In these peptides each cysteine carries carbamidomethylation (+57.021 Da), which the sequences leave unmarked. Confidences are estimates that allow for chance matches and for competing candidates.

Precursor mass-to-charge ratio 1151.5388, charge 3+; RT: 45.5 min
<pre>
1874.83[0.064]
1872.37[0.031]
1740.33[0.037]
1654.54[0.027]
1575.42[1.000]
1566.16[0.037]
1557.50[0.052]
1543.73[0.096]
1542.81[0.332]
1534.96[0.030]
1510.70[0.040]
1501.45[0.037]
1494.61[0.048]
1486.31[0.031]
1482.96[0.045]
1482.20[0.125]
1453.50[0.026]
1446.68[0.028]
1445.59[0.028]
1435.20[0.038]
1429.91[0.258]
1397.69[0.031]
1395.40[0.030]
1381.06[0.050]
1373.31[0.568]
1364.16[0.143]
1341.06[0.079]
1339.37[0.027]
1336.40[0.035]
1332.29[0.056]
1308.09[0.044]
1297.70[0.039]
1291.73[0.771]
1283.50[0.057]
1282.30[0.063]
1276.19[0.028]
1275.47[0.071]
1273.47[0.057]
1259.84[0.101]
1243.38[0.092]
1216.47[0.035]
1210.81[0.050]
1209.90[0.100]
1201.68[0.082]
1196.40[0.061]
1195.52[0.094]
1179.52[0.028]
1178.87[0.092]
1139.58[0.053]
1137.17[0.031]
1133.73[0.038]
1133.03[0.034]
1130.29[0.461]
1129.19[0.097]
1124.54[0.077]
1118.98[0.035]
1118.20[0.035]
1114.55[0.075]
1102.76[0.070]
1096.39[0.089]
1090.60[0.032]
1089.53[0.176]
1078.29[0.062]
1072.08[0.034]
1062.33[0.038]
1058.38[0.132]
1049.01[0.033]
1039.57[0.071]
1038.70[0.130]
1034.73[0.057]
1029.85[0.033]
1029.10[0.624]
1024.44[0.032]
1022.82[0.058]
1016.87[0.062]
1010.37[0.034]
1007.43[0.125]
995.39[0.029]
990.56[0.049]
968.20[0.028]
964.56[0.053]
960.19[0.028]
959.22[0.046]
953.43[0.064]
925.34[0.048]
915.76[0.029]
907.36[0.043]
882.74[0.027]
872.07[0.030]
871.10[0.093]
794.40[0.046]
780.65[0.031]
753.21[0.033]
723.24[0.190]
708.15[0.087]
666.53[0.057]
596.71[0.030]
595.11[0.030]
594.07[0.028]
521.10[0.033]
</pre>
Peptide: (pyro)-QGISPELYYQITGTTEKDLHVQM(ox)ESDADER
How sure: very high
Mass error: +6.4 ppm | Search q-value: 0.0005 | Protein match: Trigger factor (tig, A0A2T5ILQ5) | Protein positions: 327-356 | Protein's organism: Trichococcus patagoniensis | Neutral mass: 3451.595 Da | Residues the ladder does not order: Q1-S4, P5-E6, Q10-I11, T14-D18, L19-H20, M23-E24, S25-D26, A27-D28, E29-R30
Interpreted peaks:
968.20	y8
1096.39	y9 +Q
1195.52	y10 +V
1445.59	y12 +LH
723.24	y12(2+)
1010.37	y17(2+)
1038.70	y18(2+) +G
1089.53	y19(2+) +T
1209.90	y21(2+) +QI
1291.73	y22(2+) +Y
1373.31	y23(2+) +Y
1429.91	y24(2+) +L
1542.81	y26(2+) +PE
1029.10	y26(3+)
595.11	b6
708.15	b7 +L
871.10	b8 +Y
1275.47	b11 +YQI
1129.19	b20(2+)
1178.87	b21(2+) +V
1243.38	b22(2+) +Q
1381.06	b24(2+) +M(ox)E
1482.20	b26(2+) +SD
1575.42	b28(2+) +AD
1078.29	y9-18
1364.16	y23-18(2+)
872.07	b8 M+1
1196.40	y10 M+1
1446.68	y12 M+1

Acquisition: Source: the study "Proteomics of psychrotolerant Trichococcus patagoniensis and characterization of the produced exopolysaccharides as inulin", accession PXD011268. This one is from Trichococcus patagoniensis. Conditions of this sample: strain: DSM 18806T; material: cells; treatment: growth at 30 °C; extract: French press lysate, in-gel tryptic digest; fraction: gel slice b. Proteolysis: trypsin. The measurements used LTQ Orbitrap as the mass spectrometer and CID for fragmentation. Fragments were measured at unit resolution, so match them within 0.5 m/z.